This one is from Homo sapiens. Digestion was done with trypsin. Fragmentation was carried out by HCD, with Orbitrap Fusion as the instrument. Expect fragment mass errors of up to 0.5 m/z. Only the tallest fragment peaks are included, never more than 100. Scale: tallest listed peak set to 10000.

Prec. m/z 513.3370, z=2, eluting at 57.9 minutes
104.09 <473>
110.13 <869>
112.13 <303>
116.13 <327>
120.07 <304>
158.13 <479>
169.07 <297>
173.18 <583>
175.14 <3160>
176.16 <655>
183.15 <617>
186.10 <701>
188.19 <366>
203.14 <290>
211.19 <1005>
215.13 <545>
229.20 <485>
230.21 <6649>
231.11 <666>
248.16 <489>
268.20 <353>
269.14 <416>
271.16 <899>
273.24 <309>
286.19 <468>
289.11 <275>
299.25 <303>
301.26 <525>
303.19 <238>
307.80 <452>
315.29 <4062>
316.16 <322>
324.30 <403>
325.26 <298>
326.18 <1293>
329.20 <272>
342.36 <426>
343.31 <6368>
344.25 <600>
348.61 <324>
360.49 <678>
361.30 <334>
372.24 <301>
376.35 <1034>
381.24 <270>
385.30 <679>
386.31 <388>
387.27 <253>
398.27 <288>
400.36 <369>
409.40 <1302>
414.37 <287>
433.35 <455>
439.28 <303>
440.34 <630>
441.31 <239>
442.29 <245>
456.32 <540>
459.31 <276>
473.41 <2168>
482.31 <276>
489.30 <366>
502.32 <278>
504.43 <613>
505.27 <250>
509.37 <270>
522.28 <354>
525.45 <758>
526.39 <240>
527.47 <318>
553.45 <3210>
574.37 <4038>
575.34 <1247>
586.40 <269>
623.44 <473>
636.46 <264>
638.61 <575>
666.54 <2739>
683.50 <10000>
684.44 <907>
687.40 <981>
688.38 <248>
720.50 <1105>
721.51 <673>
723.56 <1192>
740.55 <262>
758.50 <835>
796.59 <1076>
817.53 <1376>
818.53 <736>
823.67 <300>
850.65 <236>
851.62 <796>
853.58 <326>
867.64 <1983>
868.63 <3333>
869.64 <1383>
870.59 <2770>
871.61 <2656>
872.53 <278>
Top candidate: [TMT6plex]-LPLLGQR
ID confidence: 0.99
Modifications: a TMT 6/10/11-plex tag on the N-terminus | Mass error: -0.2 ppm | Explained intensity: 39% | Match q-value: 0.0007 | Source protein: Torsin-3A (TOR3A, Q9H497) | Position in protein: 90-96 | Precursor neutral mass: 1024.659 Da | Residues the ladder does not order: none
Labelled peaks: 175.14 is y_1, 303.19 is y_2, 473.41 is y_4, 586.40 is y_5, 683.50 is y_6, 343.31 is b_1, 440.34 is b_2, 553.45 is b_3, 666.54 is b_4, 723.56 is b_5, 851.62 is b_6, 158.13 is y_1-17, 286.19 is y_2-17, 456.32 is y_4-17, 315.29 is a_1, 525.45 is a_3, 441.31 is b_2 13C, 684.44 is y_6 13C